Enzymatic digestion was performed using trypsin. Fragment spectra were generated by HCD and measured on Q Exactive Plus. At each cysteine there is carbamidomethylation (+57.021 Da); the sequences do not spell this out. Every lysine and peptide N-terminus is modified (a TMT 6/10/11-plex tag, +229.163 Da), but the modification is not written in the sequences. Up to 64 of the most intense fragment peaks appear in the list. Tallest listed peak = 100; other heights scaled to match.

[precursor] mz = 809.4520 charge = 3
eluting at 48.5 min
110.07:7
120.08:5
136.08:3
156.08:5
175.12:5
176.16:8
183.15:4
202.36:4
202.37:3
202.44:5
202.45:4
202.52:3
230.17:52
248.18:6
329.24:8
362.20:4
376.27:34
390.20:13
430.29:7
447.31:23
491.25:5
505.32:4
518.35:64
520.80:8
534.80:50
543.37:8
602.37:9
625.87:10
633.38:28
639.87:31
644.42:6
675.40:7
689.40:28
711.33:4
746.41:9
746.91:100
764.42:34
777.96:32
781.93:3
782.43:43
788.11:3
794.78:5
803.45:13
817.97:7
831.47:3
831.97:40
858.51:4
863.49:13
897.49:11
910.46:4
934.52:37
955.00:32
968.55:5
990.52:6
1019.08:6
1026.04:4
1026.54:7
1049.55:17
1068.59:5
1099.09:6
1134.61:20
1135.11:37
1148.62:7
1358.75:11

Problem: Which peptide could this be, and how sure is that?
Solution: CTGYKPLVDAVMDAAK
Assignment confidence: near certain, 99%

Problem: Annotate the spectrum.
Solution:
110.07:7 [n/a]
120.08:5 [n/a]
136.08:3 [imm. Y]
156.08:5 [n/a]
175.12:5 [n/a]
176.16:8 [n/a]
183.15:4 [n/a]
202.36:4 [n/a]
202.37:3 [n/a]
202.44:5 [n/a]
202.45:4 [n/a]
202.52:3 [n/a]
230.17:52 [whole tag]
248.18:6 [n/a]
329.24:8 [n/a]
362.20:4 [a1]
376.27:34 [y1]
390.20:13 [b1]
430.29:7 [y2-NH3]
447.31:23 [y2]
491.25:5 [b2]
505.32:4 [n/a]
518.35:64 [y3]
520.80:8 [n/a]
534.80:50 [b5++]
543.37:8 [n/a]
602.37:9 [n/a]
625.87:10 [n/a]
633.38:28 [y4]
639.87:31 [b7++]
644.42:6 [n/a]
675.40:7 [internal GYKP]
689.40:28 [b8++]
711.33:4 [b4]
746.41:9 [y5-H2O]
746.91:100 [b9++]
764.42:34 [y5]
777.96:32 [n/a]
781.93:3 [n/a]
782.43:43 [b10++]
788.11:3 [n/a]
794.78:5 [n/a]
803.45:13 [precursor-H2O+++]
817.97:7 [n/a]
831.47:3 [n/a]
831.97:40 [b11++]
858.51:4 [y12++]
863.49:13 [y6]
897.49:11 [b12++]
910.46:4 [n/a]
934.52:37 [y7]
955.00:32 [b13++]
968.55:5 [y14++]
990.52:6 [b14++]
1019.08:6 [y15++]
1026.04:4 [b15++]
1026.54:7 [b15++ 13C]
1049.55:17 [y8]
1068.59:5 [b5]
1099.09:6 [n/a]
1134.61:20 [n/a]
1135.11:37 [n/a]
1148.62:7 [y9]
1358.75:11 [y11]

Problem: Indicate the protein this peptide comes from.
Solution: 2Fe-2S iron-sulfur cluster binding domain-containing protein (E8L03_11880, A0ABX6NH41), residues 139 to 154; number of other genes with the same peptide: 1.

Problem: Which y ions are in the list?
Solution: y1, y2, y3, y4, y5, y6, y7, y8, y9, y11, y12, y14 and y15.

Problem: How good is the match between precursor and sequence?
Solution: Calculated m/z: 809.4512; error: +1.0 ppm.

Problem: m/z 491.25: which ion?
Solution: The peak at m/z 491.25 comes from b2, that is, the first 2 residues (CT), charge 1+.